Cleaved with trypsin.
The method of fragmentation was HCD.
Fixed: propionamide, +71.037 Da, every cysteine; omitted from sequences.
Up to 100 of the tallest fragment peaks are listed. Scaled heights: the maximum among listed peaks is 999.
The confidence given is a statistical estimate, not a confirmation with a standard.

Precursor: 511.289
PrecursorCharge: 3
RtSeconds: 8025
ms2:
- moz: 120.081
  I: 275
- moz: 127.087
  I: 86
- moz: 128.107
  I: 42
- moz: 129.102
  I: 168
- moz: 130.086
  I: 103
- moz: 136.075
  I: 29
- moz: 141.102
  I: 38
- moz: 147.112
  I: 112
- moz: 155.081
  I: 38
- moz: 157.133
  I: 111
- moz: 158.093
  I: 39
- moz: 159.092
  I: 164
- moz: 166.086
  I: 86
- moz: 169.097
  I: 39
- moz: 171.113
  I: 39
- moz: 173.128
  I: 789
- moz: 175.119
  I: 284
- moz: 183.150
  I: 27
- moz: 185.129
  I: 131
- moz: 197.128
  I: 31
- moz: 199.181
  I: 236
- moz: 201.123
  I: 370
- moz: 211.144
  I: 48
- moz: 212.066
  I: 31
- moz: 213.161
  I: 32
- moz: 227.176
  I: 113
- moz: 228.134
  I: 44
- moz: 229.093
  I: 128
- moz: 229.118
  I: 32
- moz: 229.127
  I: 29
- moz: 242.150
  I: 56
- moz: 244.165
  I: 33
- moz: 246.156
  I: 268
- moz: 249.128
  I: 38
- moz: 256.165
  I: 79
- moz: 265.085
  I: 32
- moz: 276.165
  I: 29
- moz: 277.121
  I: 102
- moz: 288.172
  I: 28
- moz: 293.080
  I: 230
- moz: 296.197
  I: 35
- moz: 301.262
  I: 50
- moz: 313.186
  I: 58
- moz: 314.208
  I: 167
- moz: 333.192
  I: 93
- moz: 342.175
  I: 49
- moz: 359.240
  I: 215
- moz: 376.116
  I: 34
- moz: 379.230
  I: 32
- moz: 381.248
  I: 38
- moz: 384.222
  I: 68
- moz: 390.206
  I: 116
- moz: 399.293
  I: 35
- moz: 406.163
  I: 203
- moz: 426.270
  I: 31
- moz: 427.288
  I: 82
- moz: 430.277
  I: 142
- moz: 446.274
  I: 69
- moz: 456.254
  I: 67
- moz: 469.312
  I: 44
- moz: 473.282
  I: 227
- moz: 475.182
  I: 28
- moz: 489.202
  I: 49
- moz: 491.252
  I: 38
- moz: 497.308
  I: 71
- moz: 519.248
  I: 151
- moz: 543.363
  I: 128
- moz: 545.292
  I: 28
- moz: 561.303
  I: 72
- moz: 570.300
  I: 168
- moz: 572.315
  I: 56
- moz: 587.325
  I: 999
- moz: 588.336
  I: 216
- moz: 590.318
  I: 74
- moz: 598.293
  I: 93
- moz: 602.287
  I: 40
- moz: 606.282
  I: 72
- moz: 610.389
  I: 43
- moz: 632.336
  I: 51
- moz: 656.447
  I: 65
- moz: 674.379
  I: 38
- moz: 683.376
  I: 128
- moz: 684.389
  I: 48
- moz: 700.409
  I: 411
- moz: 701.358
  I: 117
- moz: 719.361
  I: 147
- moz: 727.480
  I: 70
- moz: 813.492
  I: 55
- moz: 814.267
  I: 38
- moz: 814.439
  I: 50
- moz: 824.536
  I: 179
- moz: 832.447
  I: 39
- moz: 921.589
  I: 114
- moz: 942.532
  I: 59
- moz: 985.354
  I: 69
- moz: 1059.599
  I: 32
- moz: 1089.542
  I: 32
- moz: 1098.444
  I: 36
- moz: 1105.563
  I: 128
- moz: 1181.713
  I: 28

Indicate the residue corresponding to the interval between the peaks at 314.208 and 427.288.
The observed gap, 113.080, agrees with the residue mass of leucine or isoleucine (L/I), 113.084.

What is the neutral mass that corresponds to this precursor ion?
With 1.00728 as the proton mass, (m/z − 1.00728) × 3 = 1530.845 Da.

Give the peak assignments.
157.133 (int. IA-CO) | 158.093 (y1-NH3) | 173.128 (a2) | 175.119 (y1) | 185.129 (int. IA) | 199.181 (int. LI-CO) | 201.123 (b2) | 213.161 (int. VL) | 227.176 (int. LI) | 228.134 (int. IN) | 229.093 (int. NN) | 229.127 (y2-NH3) | 246.156 (y2) | 249.128 (int. IM[+31.9898]-CO) | 265.085 (int. M[+31.9898]E-CO) | 277.121 (int. IM[+31.9898]) | 293.080 (int. M[+31.9898]E) | 296.197 (b3-H2O) | 314.208 (b3) | 342.175 (int. INN) | 359.240 (y3) | 390.206 (int. LIM[+31.9898]) | 399.293 (a4) | 406.163 (int. IM[+31.9898]E) | 427.288 (b4) | 456.254 (y4-NH3) | 473.282 (y4) | 519.248 (int. LIM[+31.9898]E) | 570.300 (y5-NH3) | 572.315 (b5-H2O) | 587.325 (y5) | 590.318 (b5) | 683.376 (y6-NH3) | 700.409 (y6) | 701.358 (b6-H2O) | 719.361 (b6) | 813.492 (y7) | 814.439 (b7-H2O) | 832.447 (b7) | 942.532 (y8) | 1105.563 (y9)

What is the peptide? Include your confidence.
TVLIM[+31.9898]ELINNIAR
How sure: 90%